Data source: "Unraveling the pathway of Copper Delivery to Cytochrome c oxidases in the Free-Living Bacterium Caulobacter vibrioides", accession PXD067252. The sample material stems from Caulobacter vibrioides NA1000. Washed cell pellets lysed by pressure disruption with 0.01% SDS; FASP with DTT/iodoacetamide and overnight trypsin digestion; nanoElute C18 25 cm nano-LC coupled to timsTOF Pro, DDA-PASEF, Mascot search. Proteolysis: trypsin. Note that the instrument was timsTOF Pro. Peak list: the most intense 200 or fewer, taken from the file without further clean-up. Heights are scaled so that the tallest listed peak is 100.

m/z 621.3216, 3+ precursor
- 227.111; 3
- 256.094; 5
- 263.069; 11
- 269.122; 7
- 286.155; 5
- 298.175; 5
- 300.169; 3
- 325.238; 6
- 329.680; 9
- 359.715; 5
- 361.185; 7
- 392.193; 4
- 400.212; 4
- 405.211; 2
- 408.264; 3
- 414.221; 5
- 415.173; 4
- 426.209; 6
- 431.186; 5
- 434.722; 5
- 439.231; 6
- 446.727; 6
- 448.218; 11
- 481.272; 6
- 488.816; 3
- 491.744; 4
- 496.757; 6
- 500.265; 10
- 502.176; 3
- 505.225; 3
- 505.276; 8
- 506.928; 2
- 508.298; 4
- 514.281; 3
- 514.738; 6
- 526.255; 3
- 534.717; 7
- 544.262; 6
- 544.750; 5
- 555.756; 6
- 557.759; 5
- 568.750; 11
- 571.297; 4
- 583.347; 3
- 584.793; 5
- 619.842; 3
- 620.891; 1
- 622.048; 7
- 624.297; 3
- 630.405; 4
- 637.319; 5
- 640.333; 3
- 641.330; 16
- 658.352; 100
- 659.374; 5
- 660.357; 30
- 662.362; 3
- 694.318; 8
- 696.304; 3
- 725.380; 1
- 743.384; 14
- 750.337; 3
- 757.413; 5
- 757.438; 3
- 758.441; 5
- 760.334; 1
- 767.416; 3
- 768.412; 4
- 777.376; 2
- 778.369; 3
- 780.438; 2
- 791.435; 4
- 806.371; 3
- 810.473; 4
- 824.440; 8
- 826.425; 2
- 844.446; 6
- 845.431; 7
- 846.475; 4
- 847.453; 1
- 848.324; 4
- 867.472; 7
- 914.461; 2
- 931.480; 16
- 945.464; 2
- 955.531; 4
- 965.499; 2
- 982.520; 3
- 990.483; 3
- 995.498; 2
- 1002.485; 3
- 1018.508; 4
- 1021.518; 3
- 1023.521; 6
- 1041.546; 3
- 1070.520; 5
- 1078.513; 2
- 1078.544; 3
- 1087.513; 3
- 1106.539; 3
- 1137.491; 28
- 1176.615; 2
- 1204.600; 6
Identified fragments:
658.352 y6
931.480 b9
641.330 y6-NH3
743.384 b7
448.218 y4
500.265 b4
329.680 y6++
867.472 b9-CH4SO
361.185 y3
544.262 y5-NH3
844.446 b8
1204.600 b12
325.238 a3
286.155 b5++
544.750 b11-NH3++
414.221 y8-NH3++
757.413 y7
298.175 PLS internal
431.186 y4-NH3
637.319 y13-H2O++
1018.508 b10
571.297 b5
640.333 y6-H2O
1087.513 b11-H2O
826.425 b8-H2O
780.438 b8-CH4SO
914.461 y9-NH3
725.380 b7-H2O
Call: RPVM(+15.99)AATTSSSVPLSGER
Certainty: firm, 99%
Modifications: oxidation on M4
Molecular formula: C76H132N24O28S
Theoretical neutral mass: 1860.9364 Da
Precursor mass error: +3.5 ppm
Explained intensity: 43%
Cleavages seen: 10 of 17
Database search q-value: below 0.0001
Organism: Caulobacter vibrioides